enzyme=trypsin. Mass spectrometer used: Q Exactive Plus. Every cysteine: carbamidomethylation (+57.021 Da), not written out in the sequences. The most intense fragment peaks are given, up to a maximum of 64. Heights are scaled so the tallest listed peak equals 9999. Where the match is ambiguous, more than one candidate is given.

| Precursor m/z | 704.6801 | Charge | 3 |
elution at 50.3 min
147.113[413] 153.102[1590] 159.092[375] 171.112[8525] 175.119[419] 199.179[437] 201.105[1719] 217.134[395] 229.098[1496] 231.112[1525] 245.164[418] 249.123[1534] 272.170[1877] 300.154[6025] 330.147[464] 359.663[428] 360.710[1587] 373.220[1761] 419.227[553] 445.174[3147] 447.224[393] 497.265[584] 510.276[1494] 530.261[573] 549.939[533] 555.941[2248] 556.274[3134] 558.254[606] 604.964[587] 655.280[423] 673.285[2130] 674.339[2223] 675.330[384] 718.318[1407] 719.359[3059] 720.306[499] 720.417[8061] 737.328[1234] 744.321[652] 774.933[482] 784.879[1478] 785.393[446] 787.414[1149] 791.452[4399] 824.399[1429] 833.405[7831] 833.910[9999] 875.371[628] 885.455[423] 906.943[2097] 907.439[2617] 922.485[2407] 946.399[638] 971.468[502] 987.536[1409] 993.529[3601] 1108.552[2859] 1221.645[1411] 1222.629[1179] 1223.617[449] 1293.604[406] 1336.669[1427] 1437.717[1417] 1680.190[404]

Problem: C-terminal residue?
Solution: Arginine, symbol R.

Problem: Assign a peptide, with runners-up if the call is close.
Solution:
1) GIEFPMTDLDAMAPIHTPR - firm, 99%

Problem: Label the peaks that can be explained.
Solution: 833.910 = y15++ 13C; 171.112 = b2; 720.417 = y6; 833.405 = y15++; 300.154 = b3; 791.452 = y7; 993.529 = y9; 445.174 = int PMTD; 719.359 = y13++; 1108.552 = y10; 907.439 = y16++ 13C; 922.485 = y8; 673.285 = int PMTDLD; 906.943 = y16++; 272.170 = y2; 373.220 = y3; 201.105 = int PM-CO; 153.102 = b2-H2O; 360.710 = y6++; 229.098 = int PM; 510.276 = y4; 784.879 = y14++; 824.399 = y15-H2O++; 1336.669 = y12; 1437.717 = y13; 1221.645 = y11; 604.964 = y16+++; 497.265 = y9++; 419.227 = a4; 971.468 = y17++; 330.147 = int PMT; 175.119 = y1; 447.224 = b4; 675.330 = b6